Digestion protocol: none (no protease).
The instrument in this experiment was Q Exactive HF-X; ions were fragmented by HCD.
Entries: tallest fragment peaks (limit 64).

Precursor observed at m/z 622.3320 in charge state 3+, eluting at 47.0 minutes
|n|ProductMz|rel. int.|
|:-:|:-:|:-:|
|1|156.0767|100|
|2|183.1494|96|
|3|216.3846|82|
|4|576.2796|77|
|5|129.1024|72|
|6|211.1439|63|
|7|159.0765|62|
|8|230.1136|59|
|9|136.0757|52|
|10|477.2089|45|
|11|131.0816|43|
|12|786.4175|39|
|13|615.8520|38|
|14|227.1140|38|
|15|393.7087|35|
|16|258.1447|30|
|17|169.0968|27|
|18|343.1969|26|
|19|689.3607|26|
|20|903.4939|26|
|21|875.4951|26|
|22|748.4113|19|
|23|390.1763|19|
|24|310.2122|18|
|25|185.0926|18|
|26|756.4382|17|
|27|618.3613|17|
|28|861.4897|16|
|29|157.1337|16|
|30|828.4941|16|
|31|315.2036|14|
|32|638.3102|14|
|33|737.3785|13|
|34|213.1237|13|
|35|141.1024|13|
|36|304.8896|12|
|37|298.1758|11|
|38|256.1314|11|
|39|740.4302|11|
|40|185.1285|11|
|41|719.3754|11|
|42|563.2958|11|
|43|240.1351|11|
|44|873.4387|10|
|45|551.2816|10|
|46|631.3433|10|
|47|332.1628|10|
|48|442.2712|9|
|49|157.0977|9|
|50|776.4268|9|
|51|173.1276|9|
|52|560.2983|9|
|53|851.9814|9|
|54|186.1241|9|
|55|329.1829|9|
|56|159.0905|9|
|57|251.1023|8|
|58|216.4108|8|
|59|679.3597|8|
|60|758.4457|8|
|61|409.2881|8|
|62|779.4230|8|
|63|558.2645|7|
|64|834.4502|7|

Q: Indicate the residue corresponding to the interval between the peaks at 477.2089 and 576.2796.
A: It works out to 99.0707, which fits valine (V) (residue mass 99.0684).

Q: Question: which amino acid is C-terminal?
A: The residue is histidine (H).

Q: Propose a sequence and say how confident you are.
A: SAAIVKTSYASPIVSYAH
Estimated confidence: confident, 99%

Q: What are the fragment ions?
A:
156.0767 y1
183.1494 int PI-CO
576.2796 y5
211.1439 int PI
159.0765 b2
230.1136 b3
136.0757 imm. Y
477.2089 y4
131.0816 a2
786.4175 y7
227.1140 y2
393.7087 y7^2+
343.1969 b4
689.3607 y6
903.4939 b9-H2O
390.1763 y3
310.2122 int PIV
185.0926 int SP
157.1337 int AI-CO
315.2036 a4
298.1758 int SPI
256.1314 int ASP
740.4302 b8-H2O
185.1285 int AI
873.4387 y8
631.3433 int PIVSYA
442.2712 b5
157.0977 int SP-CO
251.1023 int SY
758.4457 b8
558.2645 y5-H2O

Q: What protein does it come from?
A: Cuticle protein (HERILL_LOCUS7061, A0A7R8YVU3), residues 205 to 222.

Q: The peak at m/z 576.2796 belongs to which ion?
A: mz=576.2796; ion=y5; description=the last 5 residues (VSYAH), charge 1+

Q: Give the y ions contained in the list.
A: y1, y2, y3, y4, y5, y6, y7 and y8.